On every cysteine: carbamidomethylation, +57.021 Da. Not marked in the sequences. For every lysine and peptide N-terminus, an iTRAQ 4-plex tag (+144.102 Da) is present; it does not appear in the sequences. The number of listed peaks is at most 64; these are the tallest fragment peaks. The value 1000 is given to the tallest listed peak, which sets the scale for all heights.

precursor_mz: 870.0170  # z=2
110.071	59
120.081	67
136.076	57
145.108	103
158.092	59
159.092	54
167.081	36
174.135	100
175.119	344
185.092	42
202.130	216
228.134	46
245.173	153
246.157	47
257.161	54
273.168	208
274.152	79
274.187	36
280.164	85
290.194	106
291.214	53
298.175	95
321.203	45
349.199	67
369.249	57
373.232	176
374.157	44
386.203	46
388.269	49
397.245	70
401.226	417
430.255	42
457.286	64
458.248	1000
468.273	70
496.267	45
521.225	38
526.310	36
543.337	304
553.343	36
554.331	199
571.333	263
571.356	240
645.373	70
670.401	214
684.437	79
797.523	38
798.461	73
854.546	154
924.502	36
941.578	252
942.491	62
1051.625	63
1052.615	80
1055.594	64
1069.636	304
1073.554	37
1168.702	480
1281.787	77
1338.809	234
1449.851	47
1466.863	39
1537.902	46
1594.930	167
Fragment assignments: 145.108: whole tag, 158.092: y1-NH3, 167.081: internal PS-H2O, 174.135: a1, 175.119: y1, 185.092: internal PS, 202.130: b1, 228.134: internal VQ, 245.173: a2, 257.161: y2-NH3, 273.168: b2, 274.187: y2, 280.164: internal IPS-H2O, 298.175: internal IPS, 373.232: a3, 386.203: internal QSGL, 397.245: internal PSLV, 401.226: b3, 430.255: a4, 458.248: b4, 543.337: a5, 553.343: y5-H2O, 554.331: y5-NH3, 571.333: b5, 571.356: y5, 670.401: b6, 684.437: y6, 797.523: y7, 798.461: b7, 854.546: y8, 924.502: b9-H2O, 941.578: y9, 1051.625: y10-H2O, 1052.615: y10-NH3, 1055.594: b10, 1069.636: y10, 1281.787: y12, 1338.809: y13, 1449.851: y14-NH3, 1466.863: y14, 1537.902: y15
Assignment: GAQGIVQSGLIPSLVR [0.99]
Modified residues: only the fixed ones | Formula: C74[13C]3H135N22[15N]O22 | Calculated monoisotopic mass: 1738.0223 Da | Intensity explained: 77% | Protein: Radial spoke head 14 homolog (Rsph14, Q9D3W1) | Species: Mus musculus | Neutral mass: 1738.019 Da

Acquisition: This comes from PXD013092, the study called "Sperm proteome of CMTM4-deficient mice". Organism: Mus musculus. Sample conditions: material: sperm; itraq mix: Cmtm4 knockout and wild type. For digestion, trypsin was used. The spectra were recorded on Q Exactive.